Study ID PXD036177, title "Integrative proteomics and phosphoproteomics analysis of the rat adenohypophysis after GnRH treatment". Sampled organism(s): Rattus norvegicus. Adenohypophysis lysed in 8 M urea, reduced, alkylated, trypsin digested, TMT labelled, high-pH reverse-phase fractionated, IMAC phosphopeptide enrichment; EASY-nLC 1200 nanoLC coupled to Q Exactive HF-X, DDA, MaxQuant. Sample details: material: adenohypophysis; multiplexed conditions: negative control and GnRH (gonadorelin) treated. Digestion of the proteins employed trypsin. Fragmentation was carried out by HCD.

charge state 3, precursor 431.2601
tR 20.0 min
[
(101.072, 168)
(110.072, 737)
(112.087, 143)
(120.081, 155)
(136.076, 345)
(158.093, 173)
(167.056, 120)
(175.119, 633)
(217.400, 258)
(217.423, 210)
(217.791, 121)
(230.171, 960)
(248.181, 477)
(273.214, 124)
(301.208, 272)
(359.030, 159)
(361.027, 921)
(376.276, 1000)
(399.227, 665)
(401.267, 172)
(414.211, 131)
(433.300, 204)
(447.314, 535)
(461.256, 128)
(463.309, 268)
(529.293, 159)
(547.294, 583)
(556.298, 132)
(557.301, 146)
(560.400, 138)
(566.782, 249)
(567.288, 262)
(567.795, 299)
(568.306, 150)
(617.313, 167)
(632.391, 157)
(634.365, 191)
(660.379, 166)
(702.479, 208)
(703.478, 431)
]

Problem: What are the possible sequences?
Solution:
* [TMT6plex]-ESTLGQAK[TMT6plex] (very likely, 95%)

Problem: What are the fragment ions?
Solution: 101.072 -> immonium Q; 230.171 -> whole tag; 376.276 -> y1+; 447.314 -> y2+; 547.294 -> b3+; 632.391 -> y4+; 660.379 -> b4+

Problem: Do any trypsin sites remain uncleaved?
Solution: No missed sites.

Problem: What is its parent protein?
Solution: Protein deacetylase HDAC6 (Hdac6, A0A8I6GM68), residues 920 to 927.

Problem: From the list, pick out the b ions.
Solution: b3 and b4.

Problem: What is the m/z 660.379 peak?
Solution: m/z: 660.379 | Ion: b4+ | Description: the first 4 residues (ESTL), charge 1+